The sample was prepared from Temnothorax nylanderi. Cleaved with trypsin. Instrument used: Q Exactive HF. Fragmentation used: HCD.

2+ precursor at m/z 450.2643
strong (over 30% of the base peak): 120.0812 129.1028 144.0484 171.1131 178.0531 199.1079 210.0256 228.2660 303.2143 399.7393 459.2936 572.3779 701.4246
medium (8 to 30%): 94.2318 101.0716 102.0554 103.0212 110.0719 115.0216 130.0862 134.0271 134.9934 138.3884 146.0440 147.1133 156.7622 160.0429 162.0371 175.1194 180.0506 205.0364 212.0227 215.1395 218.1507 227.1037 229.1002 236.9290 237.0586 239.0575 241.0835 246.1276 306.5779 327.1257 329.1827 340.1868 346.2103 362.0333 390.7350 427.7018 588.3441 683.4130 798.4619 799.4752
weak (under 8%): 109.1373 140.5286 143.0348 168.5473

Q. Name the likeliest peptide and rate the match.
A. TPEILQAK (almost certain)

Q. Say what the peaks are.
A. 147.1133 [y1], 218.1507 [y2], 346.2103 [y3], 459.2936 [y4], 572.3779 [y5], 701.4246 [y6], 399.7393 [y7(2+)], 199.1079 [b2], 129.1028 [y1-H2O], 130.0862 [y1-NH3], 329.1827 [y3-NH3], 683.4130 [y6-H2O], 390.7350 [y7-H2O(2+)], 171.1131 [a2], 340.1868 [internal PEI], 101.0716 [imm Q], 102.0554 [imm E]